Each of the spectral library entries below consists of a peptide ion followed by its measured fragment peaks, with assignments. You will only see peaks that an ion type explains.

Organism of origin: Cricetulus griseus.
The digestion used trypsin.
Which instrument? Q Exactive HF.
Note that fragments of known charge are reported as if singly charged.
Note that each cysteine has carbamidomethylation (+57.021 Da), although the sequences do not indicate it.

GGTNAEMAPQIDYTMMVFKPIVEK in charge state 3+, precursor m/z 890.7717
[147.112,19] <y(1)+> / [198.087,14] <b(3)-H2O+> / [216.098,16] <b(3)+> / [258.144,18] <y(2)-H2O+> / [312.126,12] <b(4)-H2O+> / [313.112,12] <b(4)-NH3+> / [339.201,32] <PQI internal> / [375.223,16] <y(3)+>
[384.151,16] <b(5)-NH3+> / [401.175,17] <b(5)+> / [454.228,48] <PQID internal> / [513.191,17] <b(6)-NH3+> / [567.346,13] <y(5)-H2O+> / [585.362,100] <y(5)+> / [617.293,11] <PQIDY internal> / [713.452,28] <y(6)+>
[860.526,39] <y(7)+> / [959.598,20] <y(8)+> / [1090.633,23] <y(9)+> / [1221.677,30] <y(10)+> / [1322.723,19] <y(11)+> / [1485.793,15] <y(12)+> / [1600.819,36] <y(13)+> / [1713.894,16] <y(14)+>
[1939.012,66] <y(16)+> / [2010.030,23] <y(17)+>
Confidence: very strong, 99%

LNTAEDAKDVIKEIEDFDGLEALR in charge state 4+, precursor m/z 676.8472
[145.097,10] <TA-CO internal> / [158.092,9] <y(1)-NH3+> / [171.113,13] <GL internal> / [173.092,12] <TA internal> / [175.119,48] <y(1)+> / [185.165,28] <VI-CO internal> / [200.139,13] <a(2)+> / [211.108,16] <b(2)-NH3+>
[213.159,15] <VI internal> / [215.139,13] <EI-CO internal> / [216.098,16] <NT internal> / [228.134,29] <b(2)+> / [243.134,13] <EI internal> / [271.176,9] <y(2)-NH3+> / [288.204,11] <y(2)+> / [311.172,11] <b(3)-H2O+>
[359.240,48] <y(3)+> / [470.272,10] <y(4)-H2O+> / [488.281,100] <y(4)+> / [658.390,99] <y(6)+> / [773.415,57] <y(7)+> / [920.482,34] <y(8)+> / [1035.502,33] <y(9)+> / [1057.518,10] <b(10)+>
[1146.534,13] <y(10)-H2O+> / [1164.550,34] <y(10)+> / [1170.603,15] <b(11)+> / [1277.624,12] <y(11)+> / [1406.676,13] <y(12)+>
Confidence: very strong, 99%